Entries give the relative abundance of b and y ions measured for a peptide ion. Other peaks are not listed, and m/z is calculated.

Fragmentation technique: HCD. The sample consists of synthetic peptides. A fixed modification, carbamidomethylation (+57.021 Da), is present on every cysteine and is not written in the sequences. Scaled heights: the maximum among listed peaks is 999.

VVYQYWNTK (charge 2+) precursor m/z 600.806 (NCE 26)
[147.11, 20] = y1|[199.14, 470] = b2|[248.16, 40] = y2|[362.21, 170] = b3|[420.21, 30] = y6²⁺|
[490.27, 40] = b4|[501.74, 330] = y7²⁺|[548.28, 200] = y4|[551.27, 30] = y8²⁺|[653.33, 20] = b5|
[711.35, 519] = y5|[839.41, 270] = b6|[953.45, 20] = b7|[1002.47, 999] = y7|[1101.54, 90] = y8

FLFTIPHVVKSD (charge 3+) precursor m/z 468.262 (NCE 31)
[134.04, 20] = y1|[221.08, 170] = y2|[261.16, 390] = b2|[342.69, 240] = y6²⁺|[349.17, 180] = y3|
[391.21, 999] = y7²⁺|[408.23, 10] = b3|[447.76, 130] = y8²⁺|[448.24, 160] = y4|[498.28, 80] = y9²⁺|
[547.31, 200] = y5|[571.81, 380] = y10²⁺|[628.36, 50] = y11²⁺|[684.37, 130] = y6|[781.42, 939] = y7|
[894.50, 90] = y8|[995.55, 90] = y9

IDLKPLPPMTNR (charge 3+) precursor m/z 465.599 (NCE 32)
[175.12, 60] = y1|[229.12, 130] = b2|[284.18, 20] = b5²⁺|[289.16, 20] = y2|[309.66, 100] = y5²⁺|
[342.20, 30] = b3|[358.18, 300] = y6²⁺|[389.25, 40] = b7²⁺|[390.21, 120] = y3|[463.25, 10] = y8²⁺|
[470.30, 20] = b4|[521.25, 180] = y4|[527.30, 30] = y9²⁺|[567.35, 110] = b5|[618.30, 999] = y5|
[641.35, 20] = y11²⁺|[680.43, 240] = b6|[715.36, 180] = y6|[777.49, 10] = b7|[925.49, 250] = y8

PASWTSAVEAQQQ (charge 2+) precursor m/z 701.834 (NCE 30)
[147.08, 999] = y1|[169.10, 100] = b2|[256.13, 190] = b3|[275.14, 509] = y2|[403.19, 120] = y3|
[442.21, 130] = b4|[474.23, 120] = y4|[543.26, 170] = b5|[603.27, 120] = y5|[630.29, 90] = b6|
[701.33, 230] = b7|[800.39, 270] = b8|[929.44, 230] = b9|[1000.47, 100] = b10|[1128.53, 60] = b11|
[1256.59, 40] = b12

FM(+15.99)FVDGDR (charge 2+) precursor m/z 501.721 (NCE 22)
[175.12, 30] = y1|[295.11, 330] = b2|[347.17, 70] = y3|[428.19, 100] = y7²⁺|[442.18, 110] = b3|
[462.19, 170] = y4|[541.25, 40] = b4|[561.26, 200] = y5|[656.27, 20] = b5|[708.33, 999] = y6|
[855.37, 50] = y7

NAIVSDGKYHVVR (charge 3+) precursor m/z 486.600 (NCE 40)
[175.12, 999] = y1|[186.09, 697] = b2|[255.66, 105] = y4²⁺|[274.19, 289] = y2|[299.17, 355] = b3|
[337.19, 105] = y5²⁺|[373.26, 381] = y3|[401.24, 171] = y6²⁺|[429.75, 342] = y7²⁺|[487.26, 670] = y8²⁺|
[510.31, 710] = y4|[530.78, 394] = y9²⁺|[580.31, 131] = y10²⁺|[672.38, 26] = y12²⁺|[673.38, 762] = y5|
[801.47, 79] = y6|[858.49, 237] = y7|[973.52, 105] = y8|[1060.55, 237] = y9|[1159.62, 26] = y10

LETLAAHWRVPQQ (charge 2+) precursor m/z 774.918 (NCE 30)
[147.08, 480] = y1|[243.13, 589] = b2|[275.14, 70] = y2|[344.18, 599] = b3|[372.19, 999] = y3|
[457.27, 70] = b4|[471.26, 170] = y4|[475.75, 310] = y7²⁺|[511.27, 160] = y8²⁺|[528.30, 150] = b5|
[539.79, 100] = b9²⁺|[546.79, 270] = y9²⁺|[589.33, 110] = b10²⁺|[599.34, 90] = b6|[603.33, 230] = y10²⁺|
[627.36, 480] = y5|[653.85, 599] = y11²⁺|[701.88, 340] = b12²⁺|[718.38, 240] = y12²⁺|[736.40, 230] = b7|
[813.44, 919] = y6|[922.48, 110] = b8|[950.50, 989] = y7|[1021.53, 829] = y8|[1078.58, 220] = b9|
[1092.57, 699] = y9|[1177.65, 460] = b10|[1205.65, 150] = y10|[1306.70, 210] = y11

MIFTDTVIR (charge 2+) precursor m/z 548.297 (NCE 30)
[175.12, 50] = y1|[245.13, 240] = b2|[288.20, 20] = y2|[387.27, 20] = y3|[392.20, 20] = b3|
[426.23, 20] = y7²⁺|[488.32, 120] = y4|[603.35, 160] = y5|[704.39, 310] = y6|[851.46, 999] = y7|
[964.55, 80] = y8

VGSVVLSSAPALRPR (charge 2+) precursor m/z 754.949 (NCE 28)
[175.12, 430] = y1|[244.13, 280] = b3|[272.17, 619] = y2|[343.20, 749] = b4|[428.27, 130] = y3|
[442.27, 340] = b5|[534.32, 210] = y10²⁺|[555.35, 150] = b6|[583.85, 210] = y11²⁺|[633.39, 150] = y12²⁺|
[676.90, 230] = y13²⁺|[709.45, 999] = y6|[780.48, 330] = y7|[867.52, 370] = y8|[954.55, 929] = y9|
[1067.63, 809] = y10|[1166.70, 260] = y11|[1237.73, 270] = b13|[1352.80, 160] = y13

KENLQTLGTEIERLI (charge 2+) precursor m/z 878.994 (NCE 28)
[258.14, 101] = b2|[372.19, 126] = b3|[401.29, 190] = y3|[485.27, 190] = b4|[530.33, 139] = y4|
[613.33, 202] = b5|[614.33, 25] = b11²⁺|[643.41, 177] = y5|[714.38, 126] = b6|[756.90, 316] = b13²⁺|
[772.46, 152] = y6|[813.45, 405] = b14²⁺|[814.95, 51] = y14²⁺|[827.46, 291] = b7|[873.50, 164] = y7|
[884.48, 76] = b8|[930.53, 999] = y8|[985.53, 63] = b9|[1043.61, 480] = y9|[1114.57, 76] = b10|
[1144.66, 734] = y10|[1227.66, 51] = b11|[1272.72, 405] = y11|[1356.70, 25] = b12|[1385.80, 101] = y12|
[1499.84, 89] = y13|[1628.89, 25] = y14